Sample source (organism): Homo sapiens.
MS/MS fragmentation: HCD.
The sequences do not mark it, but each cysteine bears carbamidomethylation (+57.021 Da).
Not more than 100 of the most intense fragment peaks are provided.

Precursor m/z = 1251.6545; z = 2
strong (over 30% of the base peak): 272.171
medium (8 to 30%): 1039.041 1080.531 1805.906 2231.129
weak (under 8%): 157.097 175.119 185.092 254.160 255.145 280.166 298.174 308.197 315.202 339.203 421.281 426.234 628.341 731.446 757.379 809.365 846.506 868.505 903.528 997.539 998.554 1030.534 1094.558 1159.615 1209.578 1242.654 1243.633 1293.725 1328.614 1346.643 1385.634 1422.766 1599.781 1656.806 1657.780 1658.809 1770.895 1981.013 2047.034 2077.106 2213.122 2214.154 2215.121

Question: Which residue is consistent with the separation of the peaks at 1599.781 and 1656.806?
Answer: A difference of 57.025 is observed; it matches glycine (G), residue mass 57.021.

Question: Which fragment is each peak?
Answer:
- 175.119: y1 +R
- 272.171: y2 +P
- 628.341: y6
- 757.379: y7 +E
- 1080.531: y10 +PPE
- 1209.578: y11 +E
- 1346.643: y12 +H
- 1599.781: y15 +PGV
- 1656.806: y16 +G
- 1039.041: y20^2+
- 1159.615: y22^2+ +LQ
- 185.092: b2 +SP
- 298.174: b3 +L
- 426.234: b4 +Q
- 846.506: b8
- 903.528: b9 +G
- 1293.725: b13
- 1422.766: b14 +E
- 2231.129: b22
- 254.160: y2-H2O
- 255.145: y2-NH3
- 1328.614: y12-H2O
- 1030.534: y20-NH3^2+
- 1094.558: y21-NH3^2+
- 280.166: b3-H2O
- 2213.122: b22-H2O
- 157.097: a2
- 1242.654: precursor-H2O^2+
- 308.197: PPL internal
- 339.203: PLQ internal
- 421.281: PPLL internal

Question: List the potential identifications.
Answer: SPLQPPLLGPGVHEPPEEAAVDPR (99%)

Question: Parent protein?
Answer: Sialidase-4 (NEU4, Q8WWR8), residues 302 to 325.

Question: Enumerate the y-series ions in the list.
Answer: y1, y2, y6, y7, y10, y11, y12, y15, y16, y20 and y22.

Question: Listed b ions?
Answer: b2, b3, b4, b8, b9, b13, b14 and b22.